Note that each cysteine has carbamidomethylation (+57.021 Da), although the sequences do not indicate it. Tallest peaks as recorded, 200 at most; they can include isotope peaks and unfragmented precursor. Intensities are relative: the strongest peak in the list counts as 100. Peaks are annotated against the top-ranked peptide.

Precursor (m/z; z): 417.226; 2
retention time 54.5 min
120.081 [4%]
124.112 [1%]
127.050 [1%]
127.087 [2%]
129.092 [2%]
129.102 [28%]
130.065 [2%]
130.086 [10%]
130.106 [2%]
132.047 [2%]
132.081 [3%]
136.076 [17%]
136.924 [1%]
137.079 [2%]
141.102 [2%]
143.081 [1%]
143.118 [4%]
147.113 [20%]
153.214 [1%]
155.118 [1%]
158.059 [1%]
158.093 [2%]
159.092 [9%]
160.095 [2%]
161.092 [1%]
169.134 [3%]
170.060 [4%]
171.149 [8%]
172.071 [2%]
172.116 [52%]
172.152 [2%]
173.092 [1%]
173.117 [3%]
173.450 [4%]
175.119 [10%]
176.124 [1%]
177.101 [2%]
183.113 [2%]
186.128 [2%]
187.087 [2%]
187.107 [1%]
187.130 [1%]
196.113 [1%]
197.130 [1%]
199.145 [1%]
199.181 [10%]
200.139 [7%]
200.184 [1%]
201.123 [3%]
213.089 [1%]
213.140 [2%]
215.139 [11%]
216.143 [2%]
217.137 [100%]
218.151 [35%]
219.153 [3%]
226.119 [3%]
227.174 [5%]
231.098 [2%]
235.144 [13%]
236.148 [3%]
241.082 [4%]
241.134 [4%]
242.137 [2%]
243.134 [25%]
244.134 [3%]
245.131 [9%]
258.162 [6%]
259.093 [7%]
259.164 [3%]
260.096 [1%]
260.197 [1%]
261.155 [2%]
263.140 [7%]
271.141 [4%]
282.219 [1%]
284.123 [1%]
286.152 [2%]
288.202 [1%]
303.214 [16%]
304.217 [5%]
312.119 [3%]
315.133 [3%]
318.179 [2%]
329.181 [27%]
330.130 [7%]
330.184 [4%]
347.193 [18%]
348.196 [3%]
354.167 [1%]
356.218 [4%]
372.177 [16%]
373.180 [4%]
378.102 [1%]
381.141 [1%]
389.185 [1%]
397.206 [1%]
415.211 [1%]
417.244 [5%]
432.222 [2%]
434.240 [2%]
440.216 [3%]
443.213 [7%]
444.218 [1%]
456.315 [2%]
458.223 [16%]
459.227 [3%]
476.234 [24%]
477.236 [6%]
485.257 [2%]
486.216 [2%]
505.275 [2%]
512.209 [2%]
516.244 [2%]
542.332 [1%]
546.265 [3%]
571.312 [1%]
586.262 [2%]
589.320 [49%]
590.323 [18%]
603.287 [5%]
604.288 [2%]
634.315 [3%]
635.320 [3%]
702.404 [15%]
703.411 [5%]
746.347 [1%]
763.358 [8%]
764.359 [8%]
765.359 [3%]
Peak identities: y1 = 147.113, y2 = 218.151, y3 = 347.193, y4 = 476.234, y5 = 589.320, y6 = 702.404, b2 = 245.131, y1-H2O = 129.102, y1-NH3 = 130.086, y2-H2O = 200.139, y2-NH3 = 201.123, y3-H2O = 329.181, y4-H2O = 458.223, y5-H2O = 571.312, a2 = 217.137, int II-CO = 199.181, int IE-CO = 215.139, int II = 227.174, int EE-CO = 231.098, int EE-H2O = 241.082, int IE = 243.134, int EE = 259.093, int EEA-H2O = 312.119, int EEA = 330.130, int IEE-H2O = 354.167, int IIE = 356.218, int IEE = 372.177, int IEEA = 443.213, int IIEE = 485.257, y1-H2O isotope = 130.106, int II-CO isotope = 200.184, int IE-CO isotope = 216.143, y2 isotope = 219.153, int EE isotope = 260.096, y3-H2O isotope = 330.184, y3 isotope = 348.196, int IEE isotope = 373.180, int IEEA isotope = 444.218, y4-H2O isotope = 459.227, y4 isotope = 477.236, y5 isotope = 590.323, y6 isotope = 703.411
Sequence: MIIEEAK
Match probability: 95%
Not ruled out: none close
Modifications: none | Bond coverage: 6 of 6 | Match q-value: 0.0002 | Neutral mass: 832.437 Da | Residues the ladder does not order: none

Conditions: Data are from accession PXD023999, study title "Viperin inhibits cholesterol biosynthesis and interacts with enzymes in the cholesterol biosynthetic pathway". The sample was prepared from Homo sapiens. Sample details: strain: HEK293T; material: cells; genotype: 3x-FLAG-viperin overexpression; treatment: anti-FLAG pull-down; extract: anti-FLAG immunoprecipitation. The peptides result from digestion with trypsin. Spectra from Orbitrap Fusion, fragmentation method HCD.